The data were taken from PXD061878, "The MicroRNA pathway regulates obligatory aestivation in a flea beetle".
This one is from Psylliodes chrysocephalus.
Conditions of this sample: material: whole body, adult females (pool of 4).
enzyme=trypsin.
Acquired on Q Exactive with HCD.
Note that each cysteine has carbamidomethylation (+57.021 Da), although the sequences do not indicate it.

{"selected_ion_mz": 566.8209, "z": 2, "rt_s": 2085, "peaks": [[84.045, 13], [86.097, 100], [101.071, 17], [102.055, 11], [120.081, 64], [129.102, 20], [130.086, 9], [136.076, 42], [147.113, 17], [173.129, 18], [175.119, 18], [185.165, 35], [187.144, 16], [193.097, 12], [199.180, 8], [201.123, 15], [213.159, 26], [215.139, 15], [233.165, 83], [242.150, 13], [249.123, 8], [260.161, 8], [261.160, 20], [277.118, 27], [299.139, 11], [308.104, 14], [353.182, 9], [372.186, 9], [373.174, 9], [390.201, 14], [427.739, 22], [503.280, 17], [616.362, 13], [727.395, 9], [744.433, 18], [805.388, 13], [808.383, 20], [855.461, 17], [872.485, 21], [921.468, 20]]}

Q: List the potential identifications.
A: FIQQIIQDK
ID confidence: 0.99
Not ruled out: none in contention

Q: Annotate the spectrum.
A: 147.113 y(1) | 390.201 y(3) | 503.280 y(4) | 616.362 y(5) | 744.433 y(6) | 872.485 y(7) | 261.160 b(2) | 129.102 y(1)-H2O | 130.086 y(1)-NH3 | 373.174 y(3)-NH3 | 727.395 y(6)-NH3 | 855.461 y(7)-NH3 | 427.739 y(7)-H2O++ | 372.186 b(3)-NH3 | 233.165 a(2) | 242.150 internal IQ | 84.045 Q-NH3 immonium | 86.097 L/I immonium | 101.071 Q immonium | 120.081 F immonium

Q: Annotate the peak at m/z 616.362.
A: m/z 616.362: y(5), the last 5 residues (IIQDK), charge 1+.